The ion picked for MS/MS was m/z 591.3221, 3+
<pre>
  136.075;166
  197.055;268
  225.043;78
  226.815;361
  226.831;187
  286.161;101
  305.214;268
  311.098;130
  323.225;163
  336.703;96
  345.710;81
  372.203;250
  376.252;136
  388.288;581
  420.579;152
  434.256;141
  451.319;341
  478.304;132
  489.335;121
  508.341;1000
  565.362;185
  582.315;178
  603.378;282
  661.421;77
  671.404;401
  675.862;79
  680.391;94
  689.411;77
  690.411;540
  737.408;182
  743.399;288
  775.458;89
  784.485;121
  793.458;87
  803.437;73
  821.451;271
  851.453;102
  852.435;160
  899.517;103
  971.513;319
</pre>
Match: [+304.2071]-ALNSMVDGN[+0.9840]GGK[+304.2071]
Est. probability: 0.99
Close rivals: n/a
Modified residues: a TMTpro tag on the N-terminus, deamidation on N9 and a TMTpro tag on K12 | Intensity explained: 44% | Cleavages seen: 11 of 11 | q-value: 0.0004 | From protein: Uncharacterized protein (Bd1797, Q6MM47) | Measured neutral mass: 1770.944 Da | Order not fixed by the main ion series: none
Matched peaks: whole tag = 305.214, b1 = 376.252, y1 = 451.319, b2 = 489.335, y2 = 508.341, y3 = 565.362, b3 = 603.378, y4 = 680.391, b4 = 690.411, y5 = 737.408, a5 = 793.458, b5-H2O = 803.437, b5 = 821.451, y6 = 852.435

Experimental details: The protease here was trypsin. MS/MS acquired on Orbitrap Fusion Lumos.